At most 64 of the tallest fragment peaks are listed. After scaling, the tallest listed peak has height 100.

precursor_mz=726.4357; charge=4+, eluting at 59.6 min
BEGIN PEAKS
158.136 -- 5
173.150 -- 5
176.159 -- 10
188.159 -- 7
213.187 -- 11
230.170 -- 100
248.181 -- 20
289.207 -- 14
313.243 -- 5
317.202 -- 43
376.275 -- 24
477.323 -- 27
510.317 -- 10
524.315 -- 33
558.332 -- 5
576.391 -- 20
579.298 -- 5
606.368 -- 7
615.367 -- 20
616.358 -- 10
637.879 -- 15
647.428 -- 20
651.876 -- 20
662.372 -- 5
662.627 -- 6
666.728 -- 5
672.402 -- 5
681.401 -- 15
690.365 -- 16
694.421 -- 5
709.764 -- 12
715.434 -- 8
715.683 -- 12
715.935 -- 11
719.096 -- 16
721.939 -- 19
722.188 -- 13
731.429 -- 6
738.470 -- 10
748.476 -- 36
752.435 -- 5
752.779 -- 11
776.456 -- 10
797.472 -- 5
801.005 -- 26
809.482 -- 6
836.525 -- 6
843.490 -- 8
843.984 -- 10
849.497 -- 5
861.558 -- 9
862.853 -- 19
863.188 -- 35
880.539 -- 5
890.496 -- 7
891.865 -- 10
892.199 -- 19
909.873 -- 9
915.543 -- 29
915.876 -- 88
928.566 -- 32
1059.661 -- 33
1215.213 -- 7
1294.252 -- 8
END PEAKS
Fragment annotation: y(1) (376.275) | y(2) (477.323) | y(3) (576.391) | y(4) (647.428) | y(5) (748.476) | y(6) (861.558) | y(8) (1059.661) | y(11) 2+ (801.005) | y(12) 2+ (836.525) | y(14) 2+ (928.566) | y(15) 3+ (738.470) | y(18) 3+ (862.853) | b(1) (317.202) | b(4) (690.365) | b(5) 2+ (524.315) | b(7) 2+ (616.358) | b(8) 2+ (651.876) | b(11) 3+ (615.367) | b(13) 3+ (681.401) | b(14) 3+ (719.096) | b(15) 3+ (752.779) | b(16) 3+ (776.456) | b(17) 3+ (809.482) | a(1) (289.207) | a(4) (662.372) | prec-H2O 4+ (721.939) | prec-NH3 4+ (722.188) | int PFEK[TMT6plex] (731.429) | int PSAPSK[TMT6plex] (797.472) | whole tag (230.170) | y(18) 3+ iso1 (863.188)
Shortlist:
1. [TMT6plex]-SPFEK[TMT6plex]PSAPSK[TMT6plex]PTITAVTK[TMT6plex]: 99%
Modified residues: a TMT 6/10/11-plex tag on the N-terminus, a TMT 6/10/11-plex tag on K5, a TMT 6/10/11-plex tag on K11 and a TMT 6/10/11-plex tag on K19 | Molecular formula: C122[13C]16H228N26[15N]4O36 | Calculated mass: 2901.7351 Da | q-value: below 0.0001 | From protein: Titin (TTN, A0A5F5PKC5) | Position in protein: 31710-31728 | Species: Equus caballus | Observed mass: 2901.714 Da

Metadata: Source organism: Equus caballus. The study asks which molecular changes drive myofibrillar myopathy (MFM) in Warmblood horses. Gluteus medius biopsies from 5 MFM and 4 control Warmblood horses were profiled by TMT10 quantitative proteomics alongside a separate mRNA-seq dataset. Conditions of this sample: strain: Warmblood; material: gluteus medius muscle; mixed groups: myofibrillar myopathy and control horses in one TMT10 set; extract: RIPA buffer protein extract, tryptic peptides. The protein sample was treated with trypsin for digestion. Instrument for these spectra: Q Exactive HF.